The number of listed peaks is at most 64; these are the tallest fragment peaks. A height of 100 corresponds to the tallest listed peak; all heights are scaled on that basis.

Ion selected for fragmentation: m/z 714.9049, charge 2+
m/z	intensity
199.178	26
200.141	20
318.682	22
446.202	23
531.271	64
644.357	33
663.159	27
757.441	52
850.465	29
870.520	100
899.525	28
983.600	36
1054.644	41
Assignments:
- 200.141: a2
- 446.202: b4
- 531.271: y4
- 644.357: y5
- 757.441: y6
- 870.520: y7
- 983.600: y8
- 1054.644: y9
ID: LNM[+15.9949]ALILLPVC[+57.0215]R - 50%; alternatively LNM[+15.9949]AIILLPVC[+57.0215]R - 50%
Leucine and isoleucine cannot be told apart here.
Precursor neutral mass: 1427.795 Da

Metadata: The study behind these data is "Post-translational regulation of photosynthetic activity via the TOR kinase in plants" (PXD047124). Sample source (organism): Nicotiana benthamiana. Experimental condition: material: leaf; treatment: biotin labelling; extract: streptavidin enrichment of biotinylated proteins. The protease here was trypsin. Fragmentation by HCD; spectra measured on Q Exactive.